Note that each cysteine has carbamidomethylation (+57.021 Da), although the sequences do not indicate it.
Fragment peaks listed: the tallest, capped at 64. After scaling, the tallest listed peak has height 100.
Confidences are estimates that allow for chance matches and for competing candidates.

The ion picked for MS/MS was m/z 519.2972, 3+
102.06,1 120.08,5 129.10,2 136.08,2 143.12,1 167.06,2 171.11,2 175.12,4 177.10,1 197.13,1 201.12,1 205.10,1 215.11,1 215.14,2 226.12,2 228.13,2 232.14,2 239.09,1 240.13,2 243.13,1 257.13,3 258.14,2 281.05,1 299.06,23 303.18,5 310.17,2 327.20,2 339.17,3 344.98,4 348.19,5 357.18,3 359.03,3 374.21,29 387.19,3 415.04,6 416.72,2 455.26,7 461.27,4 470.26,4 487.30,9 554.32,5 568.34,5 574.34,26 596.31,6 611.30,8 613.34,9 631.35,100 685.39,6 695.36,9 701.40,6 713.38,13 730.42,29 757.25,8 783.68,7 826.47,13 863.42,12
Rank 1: VSGLELGGLVGSLAAGR, probability 0.99
Elemental formula: C67H118N20O22; Precursor error: -2.0 ppm; Explained intensity: 67%; Neutral mass: 1554.870 Da
Ion assignments:
102.06,1[E immonium] 120.08,5[?] 129.10,2[?] 136.08,2[?] 143.12,1[int(GL-CO)] 167.06,2[?] 171.11,2[int(GL)] 175.12,4[y1] 177.10,1[?] 197.13,1[?] 201.12,1[int(SL)] 205.10,1[?] 215.11,1[y2-NH3] 215.14,2[int(LE-CO)] 226.12,2[b3-H2O] 228.13,2[int(LGG)] 232.14,2[y2] 239.09,1[?] 240.13,2[int(SGL-H2O)] 243.13,1[int(LE)] 257.13,3[?] 258.14,2[int(SGL)] 281.05,1[?] 299.06,23[?] 303.18,5[y3] 310.17,2[?] 327.20,2[int(GGLV)] 339.17,3[?] 344.98,4[?] 348.19,5[?] 357.18,3[y4-NH3] 359.03,3[?] 374.21,29[y4] 387.19,3[int(SGLE)] 415.04,6[?] 416.72,2[?] 455.26,7[?] 461.27,4[?] 470.26,4[?] 487.30,9[y5] 554.32,5[?] 568.34,5[?] 574.34,26[y6] 596.31,6[?] 611.30,8[?] 613.34,9[y7-H2O] 631.35,100[y7] 685.39,6[a8] 695.36,9[b8-H2O] 701.40,6[?] 713.38,13[b8] 730.42,29[y8] 757.25,8[?] 783.68,7[?] 826.47,13[b9] 863.42,12[?]

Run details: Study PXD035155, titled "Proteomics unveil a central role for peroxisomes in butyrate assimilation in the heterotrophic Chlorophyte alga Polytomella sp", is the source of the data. The sample was taken from Polytomella sp. SAG 198.80. Sample details: strain: SAG 198.80; material: cells; medium: HAP medium with acetate (1 gC/L); time: exponential growth phase. The protease here was trypsin. Spectrometer: Q Exactive HF.